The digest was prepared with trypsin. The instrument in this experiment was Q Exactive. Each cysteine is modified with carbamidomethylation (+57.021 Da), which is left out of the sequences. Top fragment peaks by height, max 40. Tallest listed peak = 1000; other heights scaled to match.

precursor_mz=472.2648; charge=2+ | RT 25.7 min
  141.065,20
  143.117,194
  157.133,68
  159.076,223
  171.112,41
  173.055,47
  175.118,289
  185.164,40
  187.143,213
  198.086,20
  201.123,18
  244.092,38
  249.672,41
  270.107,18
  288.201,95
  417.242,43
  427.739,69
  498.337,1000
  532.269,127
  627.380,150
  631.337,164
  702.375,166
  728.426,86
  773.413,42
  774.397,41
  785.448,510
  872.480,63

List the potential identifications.
ASGTEPLIR, almost certain

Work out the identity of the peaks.
175.118 y1 +R, 288.201 y2 +I, 498.337 y4 +PL, 249.672 y4++, 627.380 y5 +E, 728.426 y6 +T, 785.448 y7 +G, 872.480 y8 +S, 159.076 b2 +AS, 427.739 y8-H2O++, 141.065 b2-H2O, 198.086 b3-H2O

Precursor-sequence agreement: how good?
Error in ppm: +1.7 (calculated m/z 472.2640).

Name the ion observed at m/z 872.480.
What appears at m/z 872.480 is y8, namely the last 8 residues (SGTEPLIR), charge 1+.